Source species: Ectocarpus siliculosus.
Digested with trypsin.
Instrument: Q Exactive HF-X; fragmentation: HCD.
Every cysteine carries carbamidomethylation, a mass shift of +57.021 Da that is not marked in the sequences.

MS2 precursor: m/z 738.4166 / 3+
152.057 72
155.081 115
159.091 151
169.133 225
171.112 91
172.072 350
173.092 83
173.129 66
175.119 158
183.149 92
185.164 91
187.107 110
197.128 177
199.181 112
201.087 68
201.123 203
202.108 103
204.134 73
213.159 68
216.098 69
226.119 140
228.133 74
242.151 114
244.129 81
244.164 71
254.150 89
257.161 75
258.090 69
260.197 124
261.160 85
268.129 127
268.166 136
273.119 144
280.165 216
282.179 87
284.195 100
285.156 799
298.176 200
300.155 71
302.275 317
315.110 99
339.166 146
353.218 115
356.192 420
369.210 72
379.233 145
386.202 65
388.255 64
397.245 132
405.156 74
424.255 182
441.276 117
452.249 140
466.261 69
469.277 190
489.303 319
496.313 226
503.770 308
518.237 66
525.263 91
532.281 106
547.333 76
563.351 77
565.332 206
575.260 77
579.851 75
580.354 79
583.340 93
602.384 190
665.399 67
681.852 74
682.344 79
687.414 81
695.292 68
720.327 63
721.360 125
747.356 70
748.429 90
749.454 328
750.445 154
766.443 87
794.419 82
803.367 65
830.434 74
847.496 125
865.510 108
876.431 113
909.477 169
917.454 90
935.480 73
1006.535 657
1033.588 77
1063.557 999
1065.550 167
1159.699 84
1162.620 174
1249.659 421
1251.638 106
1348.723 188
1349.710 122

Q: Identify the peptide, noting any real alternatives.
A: NGLALPVTVVSVGPCFITQLK
Reliability: 0.99
Lower-ranked matches: none

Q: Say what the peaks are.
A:
155.081  internal GP
169.133  internal PV-CO
171.112  internal GL
172.072  b2
173.129  internal VT-CO
187.107  internal VS
197.128  internal PV
201.123  internal VT
226.119  internal SVG-H2O
242.151  internal QL
244.129  internal SVG
254.150  internal VGP
257.161  a3
258.090  internal PC
260.197  y2
261.160  internal FI
268.129  b3-NH3
280.165  internal PVT-H2O
282.179  internal ALP
285.156  b3
298.176  internal PVT
315.110  internal GPC
339.166  b4-NH3
356.192  b4
388.255  y3
397.245  internal PVTV
405.156  internal PCF
452.249  b5-NH3
469.277  b5
489.303  y4
496.313  internal PVTVV
503.770  y8(2+)
518.237  internal PCFI
532.281  y9(2+)
583.340  internal PVTVVS
602.384  y5
665.399  b7
748.429  b8-H2O
749.454  y6
766.443  b8
847.496  b9-H2O
865.510  b9
909.477  y7
1006.535  y8
1033.588  b11-H2O
1063.557  y9
1162.620  y10
1249.659  y11
1348.723  y12